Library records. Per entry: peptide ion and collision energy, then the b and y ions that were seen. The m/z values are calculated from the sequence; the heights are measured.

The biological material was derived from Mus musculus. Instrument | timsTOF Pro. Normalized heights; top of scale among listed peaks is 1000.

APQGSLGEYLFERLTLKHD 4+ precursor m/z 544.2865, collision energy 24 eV
354.18 = 265 "b4"
399.20 = 63 "y3"
441.21 = 167 "b5"
441.76 = 270 "y7²⁺"
506.28 = 262 "y8²⁺"
512.28 = 153 "y4"
554.29 = 492 "b6"
579.82 = 786 "y9²⁺"
611.31 = 378 "b7"
613.33 = 254 "y5"
636.36 = 1000 "y10²⁺"
717.89 = 466 "y11²⁺"
726.41 = 122 "y6"
740.36 = 532 "b8"
782.41 = 241 "y12²⁺"
810.92 = 336 "y13²⁺"
867.46 = 190 "y14²⁺"
882.52 = 108 "y7"
903.42 = 405 "b9"
910.98 = 201 "y15²⁺"
1011.56 = 111 "y8"
1016.50 = 135 "b10"

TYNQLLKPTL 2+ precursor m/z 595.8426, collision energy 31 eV
330.20 = 896 "y3"
379.16 = 556 "b3"
458.30 = 541 "y4"
507.22 = 274 "b4"
571.38 = 689 "y5"
620.30 = 281 "b5"
684.47 = 837 "y6"
733.39 = 1000 "b6"
812.52 = 629 "y7"
861.48 = 222 "b7"
926.57 = 504 "y8"
958.54 = 222 "b8"
1089.63 = 363 "y9"

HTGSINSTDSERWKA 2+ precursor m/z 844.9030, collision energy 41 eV
383.17 = 207 "b4"
496.25 = 739 "b5"
689.37 = 391 "y5"
776.40 = 1000 "y6"
891.43 = 641 "y7"
913.40 = 500 "b9"
992.48 = 565 "y8"
1079.51 = 250 "y9"

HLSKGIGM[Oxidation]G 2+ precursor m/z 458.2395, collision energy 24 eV
450.20 = 180 "y5"
466.28 = 960 "b4"
523.30 = 780 "b5"
636.38 = 480 "b6"
665.33 = 780 "y7"
693.40 = 1000 "b7"
778.41 = 940 "y8"

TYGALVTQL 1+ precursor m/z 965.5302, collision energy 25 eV
322.14 = 685 "b3"
393.18 = 1000 "b4"
506.26 = 602 "b5"
573.36 = 685 "y5"
605.33 = 444 "b6"
644.40 = 472 "y6"
701.42 = 472 "y7"
834.44 = 435 "b8"

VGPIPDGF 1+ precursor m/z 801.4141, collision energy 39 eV
435.19 = 1000 "y4"
464.29 = 492 "b5"
548.27 = 172 "y5"
579.31 = 336 "b6"
636.34 = 478 "b7"
645.32 = 403 "y6"
702.35 = 202 "y7"

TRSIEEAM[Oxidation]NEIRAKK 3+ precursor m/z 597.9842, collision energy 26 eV
308.22 = 353 "y5²⁺"
358.68 = 436 "b6²⁺"
394.20 = 494 "b7²⁺"
458.27 = 558 "b4"
503.28 = 628 "y8²⁺"
538.80 = 1000 "y9²⁺"
587.31 = 212 "b5"
603.32 = 359 "y10²⁺"
615.43 = 660 "y5"
716.36 = 461 "b6"
723.85 = 417 "b12²⁺"
744.47 = 135 "y6"
759.37 = 429 "b13²⁺"
787.39 = 487 "b7"
823.42 = 603 "b14²⁺"
858.52 = 397 "y7"
934.43 = 295 "b8"
1005.55 = 340 "y8"

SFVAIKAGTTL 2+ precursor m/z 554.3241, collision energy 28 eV
334.18 = 465 "b3"
334.20 = 238 "y3"
405.21 = 305 "b4"
462.26 = 167 "y5"
518.30 = 134 "b5"
590.35 = 513 "y6"
646.39 = 149 "b6"
703.43 = 844 "y7"
717.43 = 193 "b7"
774.45 = 134 "b8"
774.47 = 1000 "y8"
873.54 = 628 "y9"
875.50 = 156 "b9"
976.55 = 327 "b10"

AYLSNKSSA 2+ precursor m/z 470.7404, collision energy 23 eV
392.21 = 257 "y4"
435.22 = 1000 "b4"
593.29 = 397 "y6"
706.37 = 522 "y7"
764.39 = 323 "b7"
869.44 = 140 "y8"

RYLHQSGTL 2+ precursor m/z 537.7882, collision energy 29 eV
433.26 = 583 "b3"
505.26 = 374 "y5"
570.31 = 1000 "b4"
642.32 = 144 "y6"
698.37 = 187 "b5"
755.40 = 388 "y7"
785.41 = 453 "b6"
842.43 = 223 "b7"
943.47 = 65 "b8"